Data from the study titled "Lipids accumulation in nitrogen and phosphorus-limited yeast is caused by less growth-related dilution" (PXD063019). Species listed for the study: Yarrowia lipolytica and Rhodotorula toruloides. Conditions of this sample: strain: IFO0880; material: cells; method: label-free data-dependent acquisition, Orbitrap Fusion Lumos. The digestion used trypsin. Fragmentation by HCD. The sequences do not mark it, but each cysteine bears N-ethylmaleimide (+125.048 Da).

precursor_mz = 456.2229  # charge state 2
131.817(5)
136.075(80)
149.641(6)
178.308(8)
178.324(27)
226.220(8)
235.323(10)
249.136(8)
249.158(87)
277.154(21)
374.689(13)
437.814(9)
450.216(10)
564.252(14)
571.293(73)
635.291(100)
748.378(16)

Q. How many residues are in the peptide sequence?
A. It contains 7 residues.

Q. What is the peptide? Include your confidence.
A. YLANM(+15.99)QR
Confidence: 0.98

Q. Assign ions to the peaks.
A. 136.075 imm(Y), 249.158 a2, 277.154 b2, 374.689 y6^2+, 450.216 y3, 564.252 y4, 571.293 y5-CH4SO, 635.291 y5, 748.378 y6

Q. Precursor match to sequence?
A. The theoretical m/z is 456.2238, which gives an error of -2.0 ppm.

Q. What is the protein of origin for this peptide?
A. Transcription elongation factor Spt6 (Rt10032_c04g1763, A0A511KCR8, Rhodotorula toruloides), residues 1300 to 1306; it is shared, with other genes numbering 7.

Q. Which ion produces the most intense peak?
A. The signal at m/z 635.291 corresponds to y5, namely the last 5 residues (ANMQR), charge 1+.